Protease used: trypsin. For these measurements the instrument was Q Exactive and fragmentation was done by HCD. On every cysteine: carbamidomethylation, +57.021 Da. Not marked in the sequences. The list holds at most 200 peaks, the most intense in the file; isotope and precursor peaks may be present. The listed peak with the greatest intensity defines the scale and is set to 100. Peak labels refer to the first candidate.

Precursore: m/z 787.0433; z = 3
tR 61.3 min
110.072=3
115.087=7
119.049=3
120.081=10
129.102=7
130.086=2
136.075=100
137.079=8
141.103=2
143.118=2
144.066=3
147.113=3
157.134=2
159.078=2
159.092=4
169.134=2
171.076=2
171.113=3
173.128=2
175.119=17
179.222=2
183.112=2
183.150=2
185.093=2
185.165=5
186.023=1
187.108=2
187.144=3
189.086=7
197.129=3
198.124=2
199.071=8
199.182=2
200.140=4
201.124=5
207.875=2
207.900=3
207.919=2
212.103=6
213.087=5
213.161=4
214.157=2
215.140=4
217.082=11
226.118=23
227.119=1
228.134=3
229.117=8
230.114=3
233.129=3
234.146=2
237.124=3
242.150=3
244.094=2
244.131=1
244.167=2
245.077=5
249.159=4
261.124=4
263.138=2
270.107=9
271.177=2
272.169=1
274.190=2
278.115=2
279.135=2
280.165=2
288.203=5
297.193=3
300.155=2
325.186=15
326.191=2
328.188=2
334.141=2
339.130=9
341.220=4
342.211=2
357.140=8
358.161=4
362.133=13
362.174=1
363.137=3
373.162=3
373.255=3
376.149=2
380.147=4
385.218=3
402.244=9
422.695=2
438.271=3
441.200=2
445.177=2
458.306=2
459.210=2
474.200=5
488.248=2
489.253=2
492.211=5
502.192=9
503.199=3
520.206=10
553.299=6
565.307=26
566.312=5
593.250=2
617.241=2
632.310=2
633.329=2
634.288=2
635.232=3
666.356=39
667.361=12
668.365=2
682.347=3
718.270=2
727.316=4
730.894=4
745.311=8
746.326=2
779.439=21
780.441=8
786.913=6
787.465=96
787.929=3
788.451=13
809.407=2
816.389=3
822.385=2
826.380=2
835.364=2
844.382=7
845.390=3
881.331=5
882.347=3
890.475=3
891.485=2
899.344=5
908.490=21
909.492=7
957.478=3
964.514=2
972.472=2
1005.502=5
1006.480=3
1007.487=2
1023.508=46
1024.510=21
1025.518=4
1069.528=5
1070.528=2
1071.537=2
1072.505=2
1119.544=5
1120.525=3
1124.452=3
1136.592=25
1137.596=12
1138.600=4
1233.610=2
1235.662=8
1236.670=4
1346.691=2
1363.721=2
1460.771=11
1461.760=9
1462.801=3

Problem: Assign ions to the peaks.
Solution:
y1 +R: 175.119
y2 +I: 288.203
y3 +N: 402.244
y4 +Y: 565.307
y5 +T: 666.356
y6 +L: 779.439
y7 +E: 908.490
y8 +D: 1023.508
y9 +I: 1136.592
y10 +V: 1235.662
y11 +Q: 1363.721
y12 +P: 1460.771
y12++: 730.894
b2 +DT: 217.082
b3 +Y: 380.147
b8: 899.344
b10 +PQ: 1124.452
y2-NH3: 271.177
y3-NH3: 385.218
y7-H2O: 890.475
y8-H2O: 1005.502
y8-NH3: 1006.480
y11-NH3: 1346.691
b2-H2O: 199.071
b3-H2O: 362.133
b7-H2O: 718.270
b8-H2O: 881.331
a2: 189.086
internal-PD-CO: 185.093
internal-VI-CO: 185.165
internal-LT-CO: 187.144
internal-LT-H2O: 197.129
internal-PQ-CO: 198.124
internal-QV-CO: 200.140
internal-ID-CO: 201.124
internal-PD: 213.087
internal-VI: 213.161
internal-LT: 215.140
internal-PQ: 226.118
internal-QV: 228.134
internal-ID: 229.117
internal-YP-CO: 233.129
internal-DE: 245.077
internal-YP: 261.124
internal-PDG: 270.107
internal-YN: 278.115
internal-PQV: 325.186
internal-VID: 328.188
internal-QVI: 341.220
internal-PDGS: 357.140
internal-IDE: 358.161
internal-YPD: 376.149
internal-PQVI: 438.271
internal-DELT: 459.210
internal-YPQV: 488.248
internal-PDGSY: 520.206
internal-PQVID: 553.299
immonium Y: 136.075
immonium Y 13C: 137.079
internal-PQ 13C: 227.119
internal-PQV 13C: 326.191
b3-H2O 13C: 363.137
y4 13C: 566.312
y5 13C: 667.361
y5 13C2: 668.365
y6 13C: 780.441
y7-H2O 13C: 891.485
y7 13C: 909.492
y8-NH3 13C: 1007.487
y8 13C: 1024.510
y8 13C2: 1025.518
y9 13C: 1137.596
y9 13C2: 1138.600
y10 13C: 1236.670

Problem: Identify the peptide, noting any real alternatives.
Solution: DTYPDGSYPQVIDELTYNIR [0.99]

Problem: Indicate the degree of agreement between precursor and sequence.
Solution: Theoretical m/z = 787.0411, thus error = +2.8 ppm.